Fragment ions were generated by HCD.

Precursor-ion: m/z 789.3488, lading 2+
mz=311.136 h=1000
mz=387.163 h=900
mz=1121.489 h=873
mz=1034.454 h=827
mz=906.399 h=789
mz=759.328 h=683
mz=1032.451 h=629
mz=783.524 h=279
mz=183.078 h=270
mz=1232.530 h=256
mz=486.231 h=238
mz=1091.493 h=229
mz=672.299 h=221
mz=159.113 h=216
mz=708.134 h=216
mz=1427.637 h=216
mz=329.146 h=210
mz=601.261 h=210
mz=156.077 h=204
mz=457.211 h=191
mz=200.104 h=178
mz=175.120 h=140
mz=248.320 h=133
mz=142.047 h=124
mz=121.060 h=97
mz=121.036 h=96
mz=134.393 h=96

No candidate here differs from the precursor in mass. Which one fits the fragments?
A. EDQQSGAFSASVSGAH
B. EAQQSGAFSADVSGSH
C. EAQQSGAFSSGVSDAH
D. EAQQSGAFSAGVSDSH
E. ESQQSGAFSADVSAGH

The answer is B.

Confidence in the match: 99%
Fragment ions: y1 (156.077), y4 (387.163), y5 (486.231), y8 (759.328), y11 (1034.454), y12 (1121.489), b3 (329.146), b4 (457.211), b6 (601.261), b7 (672.299), b9 (906.399), y13-17 (1232.530), b2-18 (183.078), b3-18 (311.136), int(AQ) (200.104)